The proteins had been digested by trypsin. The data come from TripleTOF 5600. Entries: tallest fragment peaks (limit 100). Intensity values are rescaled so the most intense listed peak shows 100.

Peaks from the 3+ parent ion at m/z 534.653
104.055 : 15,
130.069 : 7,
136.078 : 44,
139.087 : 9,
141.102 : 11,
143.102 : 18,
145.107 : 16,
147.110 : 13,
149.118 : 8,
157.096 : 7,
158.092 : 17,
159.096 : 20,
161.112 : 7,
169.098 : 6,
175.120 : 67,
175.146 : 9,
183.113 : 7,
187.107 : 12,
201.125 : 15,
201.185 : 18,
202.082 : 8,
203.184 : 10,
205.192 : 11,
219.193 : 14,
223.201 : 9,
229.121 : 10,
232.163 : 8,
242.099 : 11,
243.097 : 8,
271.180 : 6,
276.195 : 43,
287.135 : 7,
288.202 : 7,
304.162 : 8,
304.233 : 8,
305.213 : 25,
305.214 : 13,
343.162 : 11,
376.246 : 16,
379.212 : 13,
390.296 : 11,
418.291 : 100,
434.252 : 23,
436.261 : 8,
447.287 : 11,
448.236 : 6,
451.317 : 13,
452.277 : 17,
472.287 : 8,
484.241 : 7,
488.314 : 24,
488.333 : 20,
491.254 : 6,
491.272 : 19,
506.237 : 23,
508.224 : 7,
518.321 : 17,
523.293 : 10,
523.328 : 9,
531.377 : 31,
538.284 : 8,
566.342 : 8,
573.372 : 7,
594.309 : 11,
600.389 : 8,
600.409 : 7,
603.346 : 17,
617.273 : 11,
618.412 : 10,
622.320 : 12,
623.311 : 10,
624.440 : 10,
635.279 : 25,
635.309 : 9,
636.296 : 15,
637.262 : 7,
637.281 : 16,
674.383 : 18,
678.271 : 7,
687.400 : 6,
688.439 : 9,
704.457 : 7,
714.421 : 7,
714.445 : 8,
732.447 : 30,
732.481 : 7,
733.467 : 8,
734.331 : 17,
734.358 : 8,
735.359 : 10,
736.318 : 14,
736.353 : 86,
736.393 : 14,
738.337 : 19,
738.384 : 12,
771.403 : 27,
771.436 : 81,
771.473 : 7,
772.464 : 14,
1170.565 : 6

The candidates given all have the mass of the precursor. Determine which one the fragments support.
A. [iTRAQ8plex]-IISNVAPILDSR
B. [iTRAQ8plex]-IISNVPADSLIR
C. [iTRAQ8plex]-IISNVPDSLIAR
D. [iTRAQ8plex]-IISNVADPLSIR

Option B: [iTRAQ8plex]-IISNVPADSLIR.

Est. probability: 99%
Interpreted peaks: 158.092 (y1-NH3), 175.120 (y1), 271.180 (y2-NH3), 288.202 (y2), 305.213 (intact tag), 390.296 (a1), 418.291 (b1), 484.241 (internal PADSL), 488.314 (y4), 531.377 (b2), 600.409 (b3-H2O), 603.346 (y5), 618.412 (b3), 674.383 (y6), 704.457 (a4), 714.445 (b4-H2O), 732.447 (b4), 771.436 (y7)